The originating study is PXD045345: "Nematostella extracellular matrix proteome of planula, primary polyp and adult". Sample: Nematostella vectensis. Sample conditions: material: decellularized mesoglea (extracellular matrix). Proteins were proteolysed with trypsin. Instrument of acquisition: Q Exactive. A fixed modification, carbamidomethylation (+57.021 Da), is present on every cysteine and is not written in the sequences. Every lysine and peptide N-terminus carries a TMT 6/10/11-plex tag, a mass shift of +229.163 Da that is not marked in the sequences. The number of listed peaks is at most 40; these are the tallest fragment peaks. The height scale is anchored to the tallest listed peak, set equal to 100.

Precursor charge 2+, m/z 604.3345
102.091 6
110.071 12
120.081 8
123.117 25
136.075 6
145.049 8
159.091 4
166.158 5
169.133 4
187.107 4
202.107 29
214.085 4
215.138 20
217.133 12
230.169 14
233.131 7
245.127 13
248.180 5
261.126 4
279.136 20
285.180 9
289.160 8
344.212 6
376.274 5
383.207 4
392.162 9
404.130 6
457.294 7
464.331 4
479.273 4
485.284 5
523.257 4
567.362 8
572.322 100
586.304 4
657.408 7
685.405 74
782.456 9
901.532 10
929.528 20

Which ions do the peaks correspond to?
{"y_2+ +M[Oxidation]L": 279.14, "y_4+ +PF": 523.26, "b_1+ +N": 344.21, "b_2+ +L": 457.29, "b_3+ +D": 572.32, "b_4+ +L": 685.41, "b_5+ +P": 782.46, "b_6+ +F": 929.53, "y_2-CH4SO+": 215.14, "y_2-H2O+": 261.13, "a_4+": 657.41, "a_6+": 901.53, "internal-PF-CO": 217.13, "internal-PF": 245.13, "internal-PFM[Oxidation]": 392.16, "immonium F": 120.08, "intact tag": 230.17}

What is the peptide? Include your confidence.
NLDLPFM[Oxidation]L
Assignment confidence: almost certain, 98%

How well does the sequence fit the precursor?
Calculated m/z 604.3333 implies an error of +1.9 ppm.

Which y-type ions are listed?
y2 and y4.